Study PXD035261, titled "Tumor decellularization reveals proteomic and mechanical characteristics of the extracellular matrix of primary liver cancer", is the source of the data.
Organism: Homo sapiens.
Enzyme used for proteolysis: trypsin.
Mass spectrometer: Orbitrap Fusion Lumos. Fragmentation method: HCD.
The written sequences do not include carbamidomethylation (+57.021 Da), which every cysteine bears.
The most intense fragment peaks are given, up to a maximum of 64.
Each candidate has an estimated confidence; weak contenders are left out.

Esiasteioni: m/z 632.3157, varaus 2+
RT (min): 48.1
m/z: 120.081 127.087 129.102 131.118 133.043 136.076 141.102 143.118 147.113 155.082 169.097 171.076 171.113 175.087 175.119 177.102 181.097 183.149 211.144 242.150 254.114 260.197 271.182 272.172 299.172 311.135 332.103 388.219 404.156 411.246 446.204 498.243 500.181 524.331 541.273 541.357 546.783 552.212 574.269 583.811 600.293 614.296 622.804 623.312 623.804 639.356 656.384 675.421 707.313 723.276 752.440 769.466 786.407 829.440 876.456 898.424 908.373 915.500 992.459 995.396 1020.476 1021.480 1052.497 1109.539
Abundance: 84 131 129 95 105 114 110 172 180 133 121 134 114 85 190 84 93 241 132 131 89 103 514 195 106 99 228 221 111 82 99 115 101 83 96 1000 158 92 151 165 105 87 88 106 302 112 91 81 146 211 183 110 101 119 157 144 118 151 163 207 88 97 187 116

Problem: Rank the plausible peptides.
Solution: GNCYLDIRPR (0.99)

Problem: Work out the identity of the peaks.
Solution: Imm-C(cam) 133.043; Imm-Y 136.076; y1 175.119; y2 272.172; b3 332.103; y3-NH3 411.246; y4-NH3 524.331; y4 541.357; y8 2+ 546.783; internal CYLD 552.212; precursor-H2O 2+ 623.312; precursor-NH3 2+ 623.804; y5-NH3 639.356; y5 656.384; b6 723.276; y6-NH3 752.440; y6 769.466; y7-NH3 915.500; b8 992.459

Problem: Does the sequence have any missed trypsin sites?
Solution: Count: 0.

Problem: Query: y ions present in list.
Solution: y1, y2, y4, y5, y6 and y8.

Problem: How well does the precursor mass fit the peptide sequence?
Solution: The calculated m/z is 632.3168, so the error is -1.7 ppm.